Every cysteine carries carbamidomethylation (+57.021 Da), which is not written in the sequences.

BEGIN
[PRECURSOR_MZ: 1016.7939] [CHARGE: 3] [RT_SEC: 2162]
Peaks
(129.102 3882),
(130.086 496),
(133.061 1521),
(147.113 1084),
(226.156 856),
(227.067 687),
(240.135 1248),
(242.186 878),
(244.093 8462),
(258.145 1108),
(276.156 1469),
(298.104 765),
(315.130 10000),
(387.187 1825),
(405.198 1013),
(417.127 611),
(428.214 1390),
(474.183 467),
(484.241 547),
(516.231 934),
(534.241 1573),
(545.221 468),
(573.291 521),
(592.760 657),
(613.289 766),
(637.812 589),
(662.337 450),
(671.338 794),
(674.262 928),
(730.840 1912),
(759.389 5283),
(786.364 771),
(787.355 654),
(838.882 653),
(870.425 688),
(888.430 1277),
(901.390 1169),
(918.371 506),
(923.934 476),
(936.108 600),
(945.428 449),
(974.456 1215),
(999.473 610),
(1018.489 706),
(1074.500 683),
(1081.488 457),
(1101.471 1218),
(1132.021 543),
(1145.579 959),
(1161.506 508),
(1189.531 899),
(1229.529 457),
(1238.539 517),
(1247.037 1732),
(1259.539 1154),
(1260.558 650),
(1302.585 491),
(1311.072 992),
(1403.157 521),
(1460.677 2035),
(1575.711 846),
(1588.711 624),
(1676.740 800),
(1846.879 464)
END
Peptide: DQALKDDDAETGLTDGEEKEEPKEEEK
Certainty: 99%
Modifications: none | Chemical formula: C124H198N32O57 | Calculated mass: 3047.3579 Da | Precursor error: +0.7 ppm | Share of listed intensity explained: 88% | Organism: Homo sapiens | Order not shown by the fragments: D1-Q2, A9-E10, G16-E17, K19-E20
What each peak is: {"147.113": "y1+", "276.156": "y2+", "405.198": "y3+", "534.241": "y4+", "662.337": "y5+", "759.389": "y6+", "888.430": "y7+", "1145.579": "y9+", "573.291": "y9++", "637.812": "y10++", "1460.677": "y12+", "730.840": "y12++", "1575.711": "y13+", "1676.740": "y14+", "838.882": "y14++", "1846.879": "y16+", "923.934": "y16++", "974.456": "y17++", "1074.500": "y19++", "1132.021": "y20++", "1189.531": "y21++", "1247.037": "y22++", "1311.072": "y23++", "1403.157": "y25++", "244.093": "b2+", "315.130": "b3+", "428.214": "b4+", "671.338": "b6+", "786.364": "b7+", "901.390": "b8+", "1101.471": "b10+", "1259.539": "b12+", "1588.711": "b15+", "129.102": "y1-H2O+", "130.086": "y1-NH3+", "258.145": "y2-H2O+", "387.187": "y3-H2O+", "516.231": "y4-H2O+", "870.425": "y7-H2O+", "999.473": "y8-H2O+", "1238.539": "y22-NH3++", "1302.585": "y23-NH3++", "227.067": "b2-NH3+", "298.104": "b3-NH3+", "592.760": "b11-H2O++", "226.156": "internal-PK", "242.186": "internal-LK", "417.127": "internal-DDDA", "474.183": "internal-KDDD", "484.241": "internal-KEEP"}

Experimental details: Taxonomy: Homo sapiens. Sample conditions: clinical group: histologically normal; time: adult; material: frontal cortex; extract: basic reversed-phase peptide fractionation; method: basic reversed-phase fractionation, LTQ Orbitrap Elite; fraction: 08. Proteins were subjected to digestion with trypsin. Tandem mass spectra were obtained by HCD.